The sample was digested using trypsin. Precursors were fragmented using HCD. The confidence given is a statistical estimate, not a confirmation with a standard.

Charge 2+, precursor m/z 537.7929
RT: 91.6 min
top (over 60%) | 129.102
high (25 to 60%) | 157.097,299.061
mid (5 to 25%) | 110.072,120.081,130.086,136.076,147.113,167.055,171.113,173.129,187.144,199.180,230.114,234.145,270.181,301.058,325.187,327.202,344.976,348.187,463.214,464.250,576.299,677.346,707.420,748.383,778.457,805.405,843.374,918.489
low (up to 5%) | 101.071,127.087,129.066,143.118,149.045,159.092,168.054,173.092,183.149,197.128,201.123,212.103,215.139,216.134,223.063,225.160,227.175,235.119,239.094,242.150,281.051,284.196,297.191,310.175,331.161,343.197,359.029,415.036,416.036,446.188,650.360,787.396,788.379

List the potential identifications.
[+43.0058]-ILGATIDNSK 85%; something else 15%

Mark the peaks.
y1 +K 147.113 | y2 +S 234.145 | y3 +N 348.187 | y4 +D 463.214 | y5 +I 576.299 | y6 +T 677.346 | y7 +A 748.383 | y8 +G 805.405 | y9 +L 918.489 | b1 +[+43.0058]-I 157.097 | b2 +L 270.181 | b3 +G 327.202 | y1-NH3 130.086 | y2-H2O 216.134 | y3-NH3 331.161 | y4-NH3 446.188 | y8-H2O 787.396 | y8-NH3 788.379 | a1 129.102 | int. GA-CO 101.071 | int. GA 129.066 | int. LG-CO 143.118 | int. LG 171.113 | int. AT 173.092 | int. TI-CO 187.144 | int. TI-H2O 197.128 | int. GAT-H2O 212.103 | int. TI 215.139 | int. GAT 230.114 | int. LGA 242.150 | int. LGAT 343.197

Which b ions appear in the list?
b1, b2 and b3.

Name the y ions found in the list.
y1, y2, y3, y4, y5, y6, y7, y8 and y9.

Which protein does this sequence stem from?
Keratin, type I cytoskeletal 19 (Krt19, P19001), residues 144 to 153.